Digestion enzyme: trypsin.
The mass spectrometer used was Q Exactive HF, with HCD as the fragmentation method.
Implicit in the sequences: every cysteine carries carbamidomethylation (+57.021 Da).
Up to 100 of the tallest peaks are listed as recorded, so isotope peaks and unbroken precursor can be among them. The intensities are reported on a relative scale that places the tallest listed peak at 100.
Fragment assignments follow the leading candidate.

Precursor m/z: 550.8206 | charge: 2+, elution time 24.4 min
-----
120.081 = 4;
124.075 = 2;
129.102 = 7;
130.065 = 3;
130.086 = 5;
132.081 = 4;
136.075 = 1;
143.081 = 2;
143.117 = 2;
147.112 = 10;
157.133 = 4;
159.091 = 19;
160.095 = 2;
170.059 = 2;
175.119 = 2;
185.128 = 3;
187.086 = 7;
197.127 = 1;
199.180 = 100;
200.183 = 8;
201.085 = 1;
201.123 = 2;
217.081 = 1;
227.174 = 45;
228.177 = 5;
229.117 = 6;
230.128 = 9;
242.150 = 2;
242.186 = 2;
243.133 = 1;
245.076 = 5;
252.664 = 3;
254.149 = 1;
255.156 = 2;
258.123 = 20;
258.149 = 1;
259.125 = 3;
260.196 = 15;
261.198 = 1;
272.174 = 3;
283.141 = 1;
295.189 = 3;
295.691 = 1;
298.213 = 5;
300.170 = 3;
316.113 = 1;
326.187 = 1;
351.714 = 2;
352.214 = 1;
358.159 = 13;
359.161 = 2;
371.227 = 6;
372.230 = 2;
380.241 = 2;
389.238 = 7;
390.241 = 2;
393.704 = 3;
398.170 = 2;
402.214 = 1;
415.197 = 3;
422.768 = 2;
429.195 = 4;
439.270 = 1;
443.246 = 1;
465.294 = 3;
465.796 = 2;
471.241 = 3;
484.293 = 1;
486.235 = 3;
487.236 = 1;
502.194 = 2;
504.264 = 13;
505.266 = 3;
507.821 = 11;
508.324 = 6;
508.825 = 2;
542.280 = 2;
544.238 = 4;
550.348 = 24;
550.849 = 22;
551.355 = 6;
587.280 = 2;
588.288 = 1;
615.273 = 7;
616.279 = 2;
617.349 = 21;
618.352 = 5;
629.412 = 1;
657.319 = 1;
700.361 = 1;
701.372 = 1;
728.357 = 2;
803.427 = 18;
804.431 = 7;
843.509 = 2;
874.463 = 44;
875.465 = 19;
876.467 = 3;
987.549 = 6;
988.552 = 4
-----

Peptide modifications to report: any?
No, there is none to report.

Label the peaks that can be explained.
y1+ at 147.112; y2+ at 260.196; y3+ at 389.238; y4+ at 504.264; y5+ at 617.349; y6+ at 803.427; y6++ at 402.214; y7+ at 874.463; y8+ at 987.549; b2+ at 227.174; b3+ at 298.213; b4+ at 484.293; y1-H2O+ at 129.102; y1-NH3+ at 130.086; y2-H2O+ at 242.186; y3-H2O+ at 371.227; y5-H2O++ at 300.170; y6-NH3++ at 393.704; a2+ at 199.180; int. LA-CO at 157.133; int. LA at 185.128; int. LD-CO at 201.123; int. DE-CO at 217.081; int. LD at 229.117; int. AW-CO at 230.128; int. EL at 243.133; int. DE at 245.076; int. AW at 258.123; int. LDE at 358.159; int. WLD at 415.197; int. LDEL at 471.241; int. AWLD at 486.235; int. WLDE at 544.238; W immonium at 159.091; W immonium iso1 at 160.095; a2+ iso1 at 200.183; b2+ iso1 at 228.177; int. AW iso1 at 259.125; y2+ iso1 at 261.198; int. LDE iso1 at 359.161; y3-H2O+ iso1 at 372.230; y3+ iso1 at 390.241; int. AWLD iso1 at 487.236; y4+ iso1 at 505.266; y5+ iso1 at 618.352; y6+ iso1 at 804.431; y7+ iso1 at 875.465; y7+ iso2 at 876.467; y8+ iso1 at 988.552

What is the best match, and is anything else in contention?
LLAWLDELK (99%)

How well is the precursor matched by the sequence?
-1.0 ppm, based on a calculated m/z of 550.8211.

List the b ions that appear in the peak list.
b2, b3 and b4.

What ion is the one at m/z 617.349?
m/z 617.349 is y5+: the last 5 residues (LDELK), charge 1+.